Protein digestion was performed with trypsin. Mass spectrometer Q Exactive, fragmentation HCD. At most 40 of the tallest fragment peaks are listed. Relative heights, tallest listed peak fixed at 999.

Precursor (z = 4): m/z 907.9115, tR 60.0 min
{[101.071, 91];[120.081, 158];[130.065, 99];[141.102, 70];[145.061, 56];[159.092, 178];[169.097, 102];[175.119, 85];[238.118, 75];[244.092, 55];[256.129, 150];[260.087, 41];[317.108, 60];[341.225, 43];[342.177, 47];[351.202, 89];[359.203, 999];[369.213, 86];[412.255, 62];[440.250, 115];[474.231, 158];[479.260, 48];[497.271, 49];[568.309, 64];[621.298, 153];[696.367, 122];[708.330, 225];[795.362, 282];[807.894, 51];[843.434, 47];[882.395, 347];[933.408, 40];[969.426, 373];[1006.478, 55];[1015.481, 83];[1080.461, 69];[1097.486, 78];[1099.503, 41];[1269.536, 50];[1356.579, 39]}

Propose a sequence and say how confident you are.
PASLAGAQFGGSGLEDRPSSGSWGSGDQSSSSFDPSR (0.99)

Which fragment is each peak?
| m/z | ion |
|---|---|
| 175.119 | y1 |
| 359.203 | y3 |
| 474.231 | y4 |
| 621.298 | y5 |
| 708.330 | y6 |
| 795.362 | y7 |
| 882.395 | y8 |
| 969.426 | y9 |
| 1097.486 | y10 |
| 1269.536 | y12 |
| 169.097 | b2 |
| 256.129 | b3 |
| 369.213 | b4 |
| 440.250 | b5 |
| 497.271 | b6 |
| 568.309 | b7 |
| 696.367 | b8 |
| 843.434 | b9 |
| 807.894 | b17²⁺ |
| 1015.481 | b22²⁺ |
| 342.177 | y3-NH3 |
| 1080.461 | y10-NH3 |
| 238.118 | b3-H2O |
| 351.202 | b4-H2O |
| 479.260 | b6-H2O |
| 1006.478 | b22-H2O²⁺ |
| 141.102 | a2 |
| 412.255 | a5 |
| 145.061 | internal GS |
| 244.092 | internal DQ |
| 260.087 | internal SGD |
| 317.108 | internal GSGD |
| 101.071 | Q immonium |
| 120.081 | F immonium |
| 159.092 | W immonium |

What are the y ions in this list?
y1, y3, y4, y5, y6, y7, y8, y9, y10 and y12.

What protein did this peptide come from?
Transcription factor E2-alpha (TCF3, P15923), residues 37 to 73.